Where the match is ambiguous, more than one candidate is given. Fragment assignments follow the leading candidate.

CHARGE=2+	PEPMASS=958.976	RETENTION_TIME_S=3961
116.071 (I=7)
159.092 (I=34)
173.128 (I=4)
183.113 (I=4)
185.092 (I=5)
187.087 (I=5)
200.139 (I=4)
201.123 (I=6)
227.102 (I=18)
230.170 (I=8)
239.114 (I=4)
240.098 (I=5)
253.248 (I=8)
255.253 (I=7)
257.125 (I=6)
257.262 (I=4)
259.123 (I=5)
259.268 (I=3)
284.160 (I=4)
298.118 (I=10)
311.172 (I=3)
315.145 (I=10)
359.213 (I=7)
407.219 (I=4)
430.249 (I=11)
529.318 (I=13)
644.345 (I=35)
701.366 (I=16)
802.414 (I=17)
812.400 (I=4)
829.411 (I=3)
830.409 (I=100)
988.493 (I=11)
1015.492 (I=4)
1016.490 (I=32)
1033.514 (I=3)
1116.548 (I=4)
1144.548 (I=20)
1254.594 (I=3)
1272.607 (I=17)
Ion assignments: y1 116.07, b1 359.21, b2 430.25, b3 529.32, b4 644.35, b5 701.37, b6 830.41, b7 1016.49, b8 1144.55, b9 1272.61, y2-H2O 227.10, b6-H2O 812.40, b9-H2O 1254.59, a6 802.41, a7 988.49, a8 1116.55, internal VT-CO 173.13, internal VT-H2O 183.11, internal VT 201.12, internal QQ 257.13, internal WQ 315.15, immonium W 159.09, intact tag 230.17
Assignment: [TMT6plex]-EAVDGEWQQVTTVEP
Confidence in the match: confident, 99%
Theoretical neutral mass: 1915.9366 Da | Share of listed intensity explained: 83% | Bonds covered: 10 of 14 | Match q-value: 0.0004 | Precursor neutral mass: 1915.937 Da

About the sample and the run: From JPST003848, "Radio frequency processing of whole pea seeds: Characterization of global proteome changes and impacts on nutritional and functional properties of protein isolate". Sample: Lathyrus oleraceus subsp. oleraceus. The sample: material: seed protein isolate. The peptides come from proteins digested with trypsin. Analysis was carried out on Q Exactive.